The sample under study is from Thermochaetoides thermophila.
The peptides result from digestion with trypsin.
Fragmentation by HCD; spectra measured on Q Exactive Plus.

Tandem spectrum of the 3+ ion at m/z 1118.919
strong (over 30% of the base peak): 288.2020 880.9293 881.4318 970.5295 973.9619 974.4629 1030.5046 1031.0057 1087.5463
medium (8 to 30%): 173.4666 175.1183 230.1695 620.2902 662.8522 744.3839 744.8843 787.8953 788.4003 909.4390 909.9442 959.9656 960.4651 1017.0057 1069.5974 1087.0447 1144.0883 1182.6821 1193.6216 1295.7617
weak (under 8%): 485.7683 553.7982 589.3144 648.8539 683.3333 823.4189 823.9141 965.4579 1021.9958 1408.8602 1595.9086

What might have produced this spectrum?
(tmt)-SMGDK(tmt)EAFYSADGEILIVPQTGALDIR, 0.99

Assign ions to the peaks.
y1 (175.12) | cleaved tag (230.17) | y2 (288.20) | y9^2+ (485.77) | b6^2+ (553.80) | b7^2+ (589.31) | b4 (620.29) | b8^2+ (662.85) | b9^2+ (744.38) | b9^2+ isotope (744.88) | b10^2+ (787.90) | b10^2+ isotope (788.40) | b11^2+ (823.42) | b11^2+ isotope (823.91) | b12^2+ (880.93) | b12^2+ isotope (881.43) | b13^2+ (909.44) | b13^2+ isotope (909.94) | y9 (970.53) | b14^2+ (973.96) | b14^2+ isotope (974.46) | b15-NH3^2+ (1022.00) | b15^2+ (1030.50) | b15^2+ isotope (1031.01) | y10 (1069.60) | b16^2+ (1087.04) | b16^2+ isotope (1087.55) | y11 (1182.68) | y12 (1295.76) | y13 (1408.86)

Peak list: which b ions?
b4, b6, b7, b8, b9, b10, b11, b12, b13, b14, b15 and b16.

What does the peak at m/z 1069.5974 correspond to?
m/z: 1069.5974 | Ion: y10 | Description: the last 10 residues (VPQTGALDIR), charge 1+

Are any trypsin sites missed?
The count is 1, after K5.